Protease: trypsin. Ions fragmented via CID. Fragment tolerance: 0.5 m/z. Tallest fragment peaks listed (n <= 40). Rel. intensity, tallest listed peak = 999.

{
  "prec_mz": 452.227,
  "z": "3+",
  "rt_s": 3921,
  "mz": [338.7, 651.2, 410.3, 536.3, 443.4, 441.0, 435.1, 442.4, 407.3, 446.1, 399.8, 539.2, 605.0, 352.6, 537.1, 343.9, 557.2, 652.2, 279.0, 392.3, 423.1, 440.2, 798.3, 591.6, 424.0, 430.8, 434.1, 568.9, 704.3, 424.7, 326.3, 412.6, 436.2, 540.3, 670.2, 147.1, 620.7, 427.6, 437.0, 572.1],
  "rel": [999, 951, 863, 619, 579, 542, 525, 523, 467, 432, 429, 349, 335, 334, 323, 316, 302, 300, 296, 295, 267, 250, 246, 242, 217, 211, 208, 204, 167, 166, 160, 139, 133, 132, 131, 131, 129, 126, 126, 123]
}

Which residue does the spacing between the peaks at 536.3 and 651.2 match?
The match is aspartate (D): gap 114.9, residue mass 115.0.

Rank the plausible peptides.
1) DGRIDFDEFLK | 99%

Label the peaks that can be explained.
y1 147.1
b5²⁺ 279.0
y5²⁺ 326.3
b6²⁺ 352.6
y6²⁺ 399.8
y3 407.3
b7²⁺ 410.3
y4 536.3
b5 557.2
y9²⁺ 591.6
b10²⁺ 605.0
y10²⁺ 620.7
y5 651.2
y5 iso1 652.2
b6 704.3
y6 798.3

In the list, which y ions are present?
y1, y3, y4, y5, y6, y9 and y10.

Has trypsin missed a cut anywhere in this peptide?
Missed cleavage count: 1; located after R3.

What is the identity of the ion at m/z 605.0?
That's b10²⁺ at m/z 605.0, in other words the first 10 residues (DGRIDFDEFL), charge 2+.